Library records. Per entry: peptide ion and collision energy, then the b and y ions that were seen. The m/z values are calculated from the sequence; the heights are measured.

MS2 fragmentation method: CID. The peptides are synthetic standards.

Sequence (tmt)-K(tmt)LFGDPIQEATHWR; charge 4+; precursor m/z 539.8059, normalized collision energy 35
249.632 = 20 "y_3^2+";
300.156 = 30 "y_4^2+";
335.675 = 30 "y_5^2+";
350.760 = 10 "b_2^2+";
361.198 = 70 "y_2";
400.196 = 10 "y_6^2+";
424.294 = 30 "b_3^2+";
452.805 = 30 "b_4^2+";
464.225 = 70 "y_7^2+";
498.257 = 80 "y_3";
510.318 = 999 "b_5^2+";
520.767 = 30 "y_8^2+";
523.932 = 30 "y_13^3+";
558.845 = 549 "b_6^2+";
569.294 = 130 "y_9^2+";
599.305 = 170 "y_4";
615.387 = 460 "b_7^2+";
655.318 = 20 "y_11^2+";
661.368 = 30 "b_13^3+";
670.342 = 110 "y_5";
679.416 = 180 "b_8^2+";
743.937 = 70 "b_9^2+";
779.456 = 50 "b_10^2+";
799.385 = 160 "y_6";
829.980 = 30 "b_11^2+";
927.443 = 100 "y_7";
1019.629 = 10 "b_5"

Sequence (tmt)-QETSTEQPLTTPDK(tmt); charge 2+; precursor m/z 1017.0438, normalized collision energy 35
358.229 = 90 "b_1";
376.276 = 669 "y_1";
487.271 = 190 "b_2";
491.303 = 40 "y_2";
588.355 = 959 "y_3";
675.351 = 130 "b_4";
689.403 = 350 "y_4";
776.399 = 140 "b_5";
790.451 = 280 "y_5";
903.535 = 60 "y_6";
905.441 = 599 "b_6";
1000.588 = 699 "y_7";
1033.500 = 999 "b_7";
1128.646 = 130 "y_8";
1130.553 = 60 "b_8";
1243.637 = 260 "b_9";
1257.689 = 90 "y_9";
1344.684 = 210 "b_10";
1358.736 = 80 "y_10";
1445.769 = 270 "y_11";
1546.816 = 100 "y_12";
1657.812 = 320 "b_13";
1675.859 = 60 "y_13"

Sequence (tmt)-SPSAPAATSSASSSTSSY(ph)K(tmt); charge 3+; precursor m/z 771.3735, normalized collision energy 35
317.202 = 80 "b_1";
353.672 = 10 "y_3^2+";
376.276 = 430 "y_1";
397.188 = 30 "y_4^2+";
447.712 = 60 "y_5^2+";
491.228 = 130 "y_6^2+";
501.287 = 90 "b_3";
534.744 = 120 "y_7^2+";
572.324 = 280 "b_4";
578.260 = 100 "y_8^2+";
613.779 = 280 "y_9^2+";
619.305 = 859 "y_2";
657.295 = 500 "y_10^2+";
669.377 = 50 "b_5";
700.811 = 240 "y_11^2+";
706.337 = 450 "y_3";
740.414 = 759 "b_6";
751.335 = 999 "y_12^2+";
786.853 = 40 "y_13^2+";
793.369 = 549 "y_4";
811.451 = 180 "b_7";
822.372 = 20 "y_14^2+";
870.898 = 30 "y_15^2+";
894.417 = 290 "y_5";
906.417 = 40 "y_16^2+";
912.499 = 130 "b_8";
981.449 = 190 "y_6";
998.459 = 50 "y_18^2+";
999.531 = 80 "b_9";
1068.481 = 110 "y_7";
1086.563 = 80 "b_10";
1155.513 = 110 "y_8";
1157.600 = 130 "b_11";
1226.550 = 30 "y_9";
1244.632 = 70 "b_12";
1313.582 = 20 "y_10";
1331.664 = 50 "b_13";
1418.696 = 20 "b_14";
1519.744 = 10 "b_15"

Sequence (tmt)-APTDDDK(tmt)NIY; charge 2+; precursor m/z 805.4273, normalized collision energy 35
301.207 = 330 "b_1";
398.260 = 10 "b_2";
498.764 = 10 "y_6^2+";
499.308 = 60 "b_3";
601.327 = 90 "b_7^2+";
606.801 = 10 "y_8^2+";
614.335 = 999 "b_4";
655.327 = 290 "y_9^2+";
658.348 = 649 "b_8^2+";
714.890 = 939 "b_9^2+";
729.362 = 599 "b_5";
766.466 = 919 "y_4";
844.389 = 629 "b_6";
881.493 = 559 "y_5";
996.520 = 879 "y_6";
1111.547 = 140 "y_7";
1212.595 = 40 "y_8";
1309.647 = 689 "y_9"

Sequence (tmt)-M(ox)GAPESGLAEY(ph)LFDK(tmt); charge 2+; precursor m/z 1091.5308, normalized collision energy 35
376.276 = 70 "y_1";
377.206 = 20 "b_1";
491.303 = 10 "y_2";
505.264 = 40 "b_3";
638.371 = 10 "y_3";
731.360 = 20 "b_5";
751.455 = 10 "y_4";
818.392 = 10 "b_6";
839.402 = 10 "y_12^2+";
988.497 = 30 "b_8";
994.485 = 20 "y_5";
1059.534 = 999 "b_9";
1123.527 = 10 "y_6";
1188.577 = 20 "b_10";
1194.565 = 20 "y_7";
1307.649 = 10 "y_8";
1364.670 = 20 "y_9";
1451.702 = 30 "y_10";
1580.745 = 10 "y_11";
1677.797 = 60 "y_12";
1805.856 = 20 "y_14";
1806.786 = 40 "b_14"

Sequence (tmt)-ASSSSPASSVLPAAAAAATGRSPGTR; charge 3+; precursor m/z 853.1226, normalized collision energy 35
301.207 = 100 "b_1";
365.701 = 20 "y_7^2+";
388.239 = 70 "b_2";
430.241 = 120 "y_4";
475.271 = 90 "b_3";
487.262 = 70 "y_10^2+";
517.273 = 100 "y_5";
522.781 = 20 "y_11^2+";
558.299 = 20 "y_12^2+";
562.303 = 120 "b_4";
593.818 = 50 "y_13^2+";
649.335 = 430 "b_5";
673.374 = 20 "y_6";
677.863 = 200 "y_15^2+";
730.395 = 20 "y_7";
734.405 = 120 "y_16^2+";
746.388 = 10 "b_6";
783.939 = 80 "y_17^2+";
817.425 = 240 "b_7";
827.455 = 60 "y_18^2+";
831.443 = 370 "y_8";
870.971 = 120 "y_19^2+";
902.480 = 20 "y_9";
904.457 = 80 "b_8";
906.490 = 70 "y_20^2+";
955.016 = 999 "y_21^2+";
973.517 = 200 "y_10";
991.489 = 80 "b_9";
998.532 = 350 "y_22^2+";
1021.047 = 290 "b_21^2+";
1042.048 = 310 "y_23^2+";
1044.554 = 30 "y_11";
1064.563 = 340 "b_22^2+";
1085.564 = 410 "y_24^2+";
1090.558 = 180 "b_10";
1115.592 = 40 "y_12";
1129.080 = 789 "y_25^2+";
1141.601 = 10 "b_24^2+";
1186.629 = 50 "y_13";
1192.124 = 240 "b_25^2+";
1203.642 = 470 "b_11";
1354.719 = 120 "y_15";
1442.769 = 20 "b_14";
1467.803 = 20 "y_16";
1513.806 = 20 "b_15"

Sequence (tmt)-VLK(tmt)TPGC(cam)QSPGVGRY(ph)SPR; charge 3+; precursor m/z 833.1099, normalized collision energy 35
272.172 = 120 "y_2";
301.620 = 50 "y_4^2+";
329.239 = 150 "b_1";
359.204 = 70 "y_3";
379.671 = 20 "y_5^2+";
400.294 = 150 "b_3^2+";
408.182 = 20 "y_6^2+";
442.323 = 90 "b_2";
450.818 = 170 "b_4^2+";
486.227 = 180 "y_8^2+";
499.344 = 20 "b_5^2+";
527.855 = 140 "b_6^2+";
534.753 = 310 "y_9^2+";
578.269 = 130 "y_10^2+";
602.233 = 100 "y_4";
607.870 = 190 "b_7^2+";
642.298 = 90 "y_11^2+";
671.899 = 230 "b_8^2+";
715.416 = 310 "b_9^2+";
722.314 = 70 "y_12^2+";
750.824 = 190 "y_13^2+";
758.335 = 150 "y_5";
792.453 = 729 "b_11^2+";
799.581 = 719 "b_3";
815.356 = 999 "y_6";
841.987 = 150 "b_12^2+";
849.875 = 539 "y_15^2+";
870.498 = 40 "b_13^2+";
900.628 = 240 "b_4";
914.424 = 30 "y_7";
948.548 = 120 "b_14^2+";
971.446 = 120 "y_8";
997.681 = 40 "b_5";
1028.503 = 110 "y_16^2+";
1054.703 = 90 "b_6";
1068.499 = 260 "y_9";
1070.063 = 210 "b_15^2+";
1085.046 = 360 "y_17^2+";
1113.579 = 280 "b_16^2+";
1155.531 = 90 "y_10";
1162.105 = 370 "b_17^2+";
1214.733 = 30 "b_7";
1283.589 = 10 "y_11";
1342.792 = 80 "b_8";
1429.824 = 110 "b_9";
1443.620 = 20 "y_12";
1500.641 = 50 "y_13";
1597.694 = 80 "y_14";
1682.966 = 20 "b_12";
1739.988 = 10 "b_13"

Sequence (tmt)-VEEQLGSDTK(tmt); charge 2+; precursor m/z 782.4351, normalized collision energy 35
329.239 = 140 "b_1";
376.276 = 90 "y_1";
458.281 = 180 "b_2";
477.323 = 999 "y_2";
489.277 = 10 "y_7^2+";
587.324 = 240 "b_3";
592.350 = 90 "y_3";
679.382 = 90 "y_4";
715.382 = 350 "b_4";
736.404 = 460 "y_5";
828.466 = 310 "b_5";
849.488 = 250 "y_6";
885.488 = 110 "b_6";
972.520 = 50 "b_7";
977.547 = 120 "y_7";
1087.547 = 919 "b_8";
1106.589 = 170 "y_8";
1188.595 = 60 "b_9";
1235.632 = 200 "y_9"

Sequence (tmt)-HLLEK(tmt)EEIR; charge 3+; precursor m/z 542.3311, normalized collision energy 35
175.119 = 70 "y_1";
288.203 = 480 "y_2";
361.724 = 10 "b_4^2+";
367.229 = 70 "b_1";
417.246 = 60 "y_3";
452.277 = 140 "y_5^2+";
480.313 = 60 "b_2";
516.798 = 20 "y_6^2+";
573.340 = 60 "y_7^2+";
593.397 = 30 "b_3";
604.874 = 180 "b_6^2+";
629.882 = 90 "y_8^2+";
669.395 = 999 "b_7^2+";
722.440 = 60 "b_4";
725.937 = 170 "b_8^2+"

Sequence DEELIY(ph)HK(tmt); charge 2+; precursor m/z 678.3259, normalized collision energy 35
245.077 = 90 "b_2";
374.119 = 340 "b_3";
376.276 = 589 "y_1";
435.228 = 250 "y_4^2+";
487.203 = 400 "b_4";
490.692 = 40 "b_7^2+";
491.770 = 480 "y_5^2+";
513.335 = 749 "y_2";
556.291 = 300 "y_6^2+";
600.288 = 280 "b_5";
620.812 = 529 "y_7^2+";
756.364 = 999 "y_3";
843.317 = 130 "b_6";
869.448 = 420 "y_4";
980.376 = 280 "b_7";
982.532 = 90 "y_5";
1111.575 = 10 "y_6"